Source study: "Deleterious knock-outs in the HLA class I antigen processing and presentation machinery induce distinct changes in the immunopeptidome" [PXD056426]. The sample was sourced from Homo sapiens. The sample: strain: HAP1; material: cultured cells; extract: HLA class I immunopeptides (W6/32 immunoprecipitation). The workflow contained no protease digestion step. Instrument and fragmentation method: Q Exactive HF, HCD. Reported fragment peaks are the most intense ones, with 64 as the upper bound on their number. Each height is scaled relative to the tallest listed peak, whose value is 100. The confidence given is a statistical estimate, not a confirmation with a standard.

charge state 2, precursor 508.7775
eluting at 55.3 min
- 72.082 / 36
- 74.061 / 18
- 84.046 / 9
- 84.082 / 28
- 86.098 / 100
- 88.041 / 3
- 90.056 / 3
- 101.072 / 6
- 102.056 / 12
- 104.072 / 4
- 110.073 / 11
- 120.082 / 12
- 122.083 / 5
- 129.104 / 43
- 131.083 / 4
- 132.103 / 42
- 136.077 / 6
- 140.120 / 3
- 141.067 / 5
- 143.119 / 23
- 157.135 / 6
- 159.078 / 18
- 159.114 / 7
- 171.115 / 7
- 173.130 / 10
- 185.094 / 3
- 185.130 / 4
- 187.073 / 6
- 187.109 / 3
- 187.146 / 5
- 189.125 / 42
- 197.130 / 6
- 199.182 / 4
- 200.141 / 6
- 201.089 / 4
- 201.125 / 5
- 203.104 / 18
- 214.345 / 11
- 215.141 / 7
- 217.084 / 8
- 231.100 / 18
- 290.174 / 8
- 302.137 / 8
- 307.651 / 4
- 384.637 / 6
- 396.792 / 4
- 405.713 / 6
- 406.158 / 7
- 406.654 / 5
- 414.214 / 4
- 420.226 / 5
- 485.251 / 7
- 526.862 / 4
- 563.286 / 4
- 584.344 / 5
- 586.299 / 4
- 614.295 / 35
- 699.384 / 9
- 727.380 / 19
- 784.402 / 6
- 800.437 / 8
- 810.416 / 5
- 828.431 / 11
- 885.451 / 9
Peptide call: REQAELTGL [almost certain]
PTMs: none | Monoisotopic mass: 1015.5298 Da | Error: +10.4 ppm | Bond coverage: 6 of 8 | From protein: Serine/threonine-protein phosphatase PGAM5, mitochondrial (PGAM5, Q96HS1) | Order not shown by the fragments: R1-Q3
Peak annotations: 132.103 -> y1, 189.125 -> y2, 290.174 -> y3, 414.214 -> b3, 485.251 -> b4, 614.295 -> b5, 307.651 -> b5(2+), 727.380 -> b6, 828.431 -> b7, 885.451 -> b8, 171.115 -> y2-18, 810.416 -> b7-18, 405.713 -> b7-18(2+), 586.299 -> a5, 699.384 -> a6, 800.437 -> a7, 74.061 -> imm(T), 84.046 -> imm(E-18), 86.098 -> imm(L/I), 101.072 -> imm(Q), 102.056 -> imm(E)